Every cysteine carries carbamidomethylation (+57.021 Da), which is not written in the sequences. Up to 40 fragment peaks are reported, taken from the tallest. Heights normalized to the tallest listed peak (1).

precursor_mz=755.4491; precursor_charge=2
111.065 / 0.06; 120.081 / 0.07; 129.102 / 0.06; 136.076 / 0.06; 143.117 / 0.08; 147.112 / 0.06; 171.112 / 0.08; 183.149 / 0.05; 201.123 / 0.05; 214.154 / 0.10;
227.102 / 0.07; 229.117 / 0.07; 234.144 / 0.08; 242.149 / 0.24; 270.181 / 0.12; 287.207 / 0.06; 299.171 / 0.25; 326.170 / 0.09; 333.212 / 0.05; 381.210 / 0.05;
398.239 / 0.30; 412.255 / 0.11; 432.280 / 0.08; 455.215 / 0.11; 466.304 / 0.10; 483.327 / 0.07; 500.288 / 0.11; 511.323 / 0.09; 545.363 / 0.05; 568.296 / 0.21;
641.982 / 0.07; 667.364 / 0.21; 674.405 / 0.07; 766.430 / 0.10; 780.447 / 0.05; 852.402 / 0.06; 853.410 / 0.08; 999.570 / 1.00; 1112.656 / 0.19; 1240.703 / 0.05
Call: VGIQLPEVELVVSK, very high, 99%
Elemental formula: C69H120N16O21; Error: +1.5 ppm; Explained intensity: 84%; Bonds covered: 9 of 13; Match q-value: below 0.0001; From protein: AHNAK nucleoprotein (AHNAK, A0A8C0MJ24); Residues: 6119-6132; Protein's organism: Canis lupus; Measured neutral mass: 1508.884 Da
Peak assignments:
111.065 / 0.06 [n/a]; 120.081 / 0.07 [n/a]; 129.102 / 0.06 [a2]; 136.076 / 0.06 [n/a]; 143.117 / 0.08 [int. GI-CO]; 147.112 / 0.06 [y1]; 171.112 / 0.08 [int. GI]; 183.149 / 0.05 [n/a]; 201.123 / 0.05 [int. EV-CO]; 214.154 / 0.10 [int. IQ-CO];
227.102 / 0.07 [int. PE]; 229.117 / 0.07 [int. EV]; 234.144 / 0.08 [y2]; 242.149 / 0.24 [int. IQ]; 270.181 / 0.12 [b3]; 287.207 / 0.06 [n/a]; 299.171 / 0.25 [int. GIQ]; 326.170 / 0.09 [int. PEV]; 333.212 / 0.05 [y3]; 381.210 / 0.05 [b4-NH3];
398.239 / 0.30 [b4]; 412.255 / 0.11 [int. GIQL]; 432.280 / 0.08 [y4]; 455.215 / 0.11 [int. PEVE]; 466.304 / 0.10 [n/a]; 483.327 / 0.07 [a5]; 500.288 / 0.11 [y9++]; 511.323 / 0.09 [b5]; 545.363 / 0.05 [y5]; 568.296 / 0.21 [int. PEVEL];
641.982 / 0.07 [n/a]; 667.364 / 0.21 [int. PEVELV]; 674.405 / 0.07 [y6]; 766.430 / 0.10 [n/a]; 780.447 / 0.05 [n/a]; 852.402 / 0.06 [n/a]; 853.410 / 0.08 [n/a]; 999.570 / 1.00 [y9]; 1112.656 / 0.19 [y10]; 1240.703 / 0.05 [y11]

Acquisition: organism=Canis lupus lupus. Conditions of this sample: material: periodontal ligament stem cells. Enzymatic digestion was performed using trypsin. Instrument used: Q Exactive.